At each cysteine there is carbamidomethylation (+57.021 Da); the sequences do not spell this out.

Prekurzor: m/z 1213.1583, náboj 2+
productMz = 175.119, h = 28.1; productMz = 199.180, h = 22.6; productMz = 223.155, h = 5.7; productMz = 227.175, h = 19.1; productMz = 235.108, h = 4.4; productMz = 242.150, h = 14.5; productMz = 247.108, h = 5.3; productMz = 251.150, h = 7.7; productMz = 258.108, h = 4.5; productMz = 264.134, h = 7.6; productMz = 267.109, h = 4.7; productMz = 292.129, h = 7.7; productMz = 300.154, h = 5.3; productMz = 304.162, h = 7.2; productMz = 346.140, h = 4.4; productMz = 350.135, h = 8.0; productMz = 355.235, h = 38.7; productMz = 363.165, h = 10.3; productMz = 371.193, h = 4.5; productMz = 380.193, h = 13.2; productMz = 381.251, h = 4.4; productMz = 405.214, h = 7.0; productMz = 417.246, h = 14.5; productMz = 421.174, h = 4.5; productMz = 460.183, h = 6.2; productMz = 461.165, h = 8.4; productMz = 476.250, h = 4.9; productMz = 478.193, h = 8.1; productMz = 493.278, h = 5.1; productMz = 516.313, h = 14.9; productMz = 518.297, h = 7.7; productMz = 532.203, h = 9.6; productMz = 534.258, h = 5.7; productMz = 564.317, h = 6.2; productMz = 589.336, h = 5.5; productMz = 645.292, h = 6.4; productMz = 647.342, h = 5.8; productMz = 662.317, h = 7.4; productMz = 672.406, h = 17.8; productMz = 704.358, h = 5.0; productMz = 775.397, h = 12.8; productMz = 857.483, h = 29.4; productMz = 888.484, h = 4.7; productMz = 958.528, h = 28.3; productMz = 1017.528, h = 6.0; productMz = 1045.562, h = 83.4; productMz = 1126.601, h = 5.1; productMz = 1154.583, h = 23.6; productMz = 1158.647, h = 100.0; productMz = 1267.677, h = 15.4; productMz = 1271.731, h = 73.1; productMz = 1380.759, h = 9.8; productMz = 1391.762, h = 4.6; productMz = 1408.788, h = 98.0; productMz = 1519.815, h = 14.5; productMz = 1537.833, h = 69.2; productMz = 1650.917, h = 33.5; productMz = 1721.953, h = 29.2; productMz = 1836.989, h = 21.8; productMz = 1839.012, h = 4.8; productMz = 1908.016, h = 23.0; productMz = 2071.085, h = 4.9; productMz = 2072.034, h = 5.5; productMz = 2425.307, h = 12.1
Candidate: LLQYADALEHLLSTGQGVVLER
Estimated confidence: very high
Alternative assignments: none found
Formula: C108H177N29O34; Calculated mass: 2424.3013 Da; Mass error: +0.3 ppm; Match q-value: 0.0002; Measured neutral mass: 2424.302 Da
Identified fragments:
y1	175.119
a2	199.180
HL-CO internal	223.155
b2	227.175
YA internal	235.108
LQ internal	242.150
HL internal	251.150
ADA internal	258.108
QY-CO internal	264.134
EH internal	267.109
QY internal	292.129
DAL internal	300.154
y2	304.162
YAD internal	350.135
b3	355.235
QYA internal	363.165
ADAL internal	371.193
LEH internal	380.193
LQY internal	405.214
y3	417.246
YADA internal	421.174
LQYA internal	476.250
QYAD internal	478.193
LEHL internal	493.278
y4	516.313
b4	518.297
b5	589.336
y6	672.406
b6	704.358
b7	775.397
y8	857.483
b8	888.484
y9	958.528
b9	1017.528
y10	1045.562
b10	1154.583
y11	1158.647
b11	1267.677
y12	1271.731
b12	1380.759
y13-NH3	1391.762
y13	1408.788
y14-H2O	1519.815
y14	1537.833
y15	1650.917
y16	1721.953
y17	1836.989
y18	1908.016
y19	2071.085
precursor	2425.307

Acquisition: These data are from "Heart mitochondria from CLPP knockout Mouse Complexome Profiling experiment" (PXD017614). The sample analysed here came from Mus musculus. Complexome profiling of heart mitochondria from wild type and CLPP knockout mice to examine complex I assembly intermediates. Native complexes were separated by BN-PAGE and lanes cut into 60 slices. Conditions of this sample: material: heart mitochondria; extract: digitonin, BN-PAGE gel slices. Protease: trypsin. MS instrument: Q Exactive. Fragment m/z values are singly charged equivalents where a charge could be assigned, and as recorded otherwise.